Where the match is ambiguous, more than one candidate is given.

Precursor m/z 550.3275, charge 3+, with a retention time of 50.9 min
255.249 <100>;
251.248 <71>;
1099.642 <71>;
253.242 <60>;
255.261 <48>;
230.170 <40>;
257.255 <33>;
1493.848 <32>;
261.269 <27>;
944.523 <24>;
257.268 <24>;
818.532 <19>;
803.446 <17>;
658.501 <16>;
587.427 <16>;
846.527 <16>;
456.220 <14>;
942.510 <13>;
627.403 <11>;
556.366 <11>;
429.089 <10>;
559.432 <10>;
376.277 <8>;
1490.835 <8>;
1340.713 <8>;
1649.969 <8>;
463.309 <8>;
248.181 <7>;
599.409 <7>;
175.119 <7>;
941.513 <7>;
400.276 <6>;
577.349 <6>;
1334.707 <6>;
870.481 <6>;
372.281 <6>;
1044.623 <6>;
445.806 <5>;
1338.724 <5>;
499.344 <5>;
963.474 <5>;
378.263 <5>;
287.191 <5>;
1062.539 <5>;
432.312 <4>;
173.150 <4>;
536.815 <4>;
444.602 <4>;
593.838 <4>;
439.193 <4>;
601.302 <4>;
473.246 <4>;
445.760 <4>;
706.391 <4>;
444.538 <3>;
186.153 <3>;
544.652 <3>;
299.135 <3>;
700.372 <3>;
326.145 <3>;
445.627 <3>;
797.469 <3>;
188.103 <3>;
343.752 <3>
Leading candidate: (+229.16)-K(+229.16)VC(+57.02)PENSK(+229.16) 0.99
Calculated monoisotopic mass: 1647.9587 Da
Error: +1.2 ppm
Intensity explained: 21%
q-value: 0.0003
Organism: Cyprinodon variegatus
Residues whose order the peaks leave open: none
Peak labels:
255.249 <100> ?;
251.248 <71> ?;
1099.642 <71> ?;
253.242 <60> ?;
255.261 <48> ?;
230.170 <40> tag ion;
257.255 <33> ?;
1493.848 <32> ?;
261.269 <27> ?;
944.523 <24> ?;
257.268 <24> ?;
818.532 <19> a3+;
803.446 <17> y5+;
658.501 <16> a2+;
587.427 <16> b1+;
846.527 <16> b3+;
456.220 <14> ?;
942.510 <13> ?;
627.403 <11> ?;
556.366 <11> ?;
429.089 <10> ?;
559.432 <10> a1+;
376.277 <8> y1+;
1490.835 <8> ?;
1340.713 <8> ?;
1649.969 <8> ?;
463.309 <8> y2+;
248.181 <7> ?;
599.409 <7> ?;
175.119 <7> ?;
941.513 <7> ?;
400.276 <6> ?;
577.349 <6> y3+;
1334.707 <6> ?;
870.481 <6> ?;
372.281 <6> ?;
1044.623 <6> ?;
445.806 <5> ?;
1338.724 <5> ?;
499.344 <5> ?;
963.474 <5> y6+;
378.263 <5> ?;
287.191 <5> ?;
1062.539 <5> y7+;
432.312 <4> ?;
173.150 <4> ?;
536.815 <4> b5++;
444.602 <4> ?;
593.838 <4> b6++;
439.193 <4> ?;
601.302 <4> ?;
473.246 <4> ?;
445.760 <4> ?;
706.391 <4> y4+;
444.538 <3> ?;
186.153 <3> ?;
544.652 <3> prec-NH3+++;
299.135 <3> ?;
700.372 <3> ?;
326.145 <3> ?;
445.627 <3> ?;
797.469 <3> ?;
188.103 <3> ?;
343.752 <3> b2++

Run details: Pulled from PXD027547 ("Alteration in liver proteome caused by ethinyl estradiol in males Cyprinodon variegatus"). In terms of species, the sample is from Cyprinodon variegatus. Experimental condition: run type: fraction series; material: liver; sex: male; TMT mix: 5 ethinyl estradiol 100 ng/L pools and 5 solvent control (DMSO) pools; time: 7 days exposure. Digestion of the proteins employed trypsin. The instrument in this experiment was LTQ Orbitrap Elite.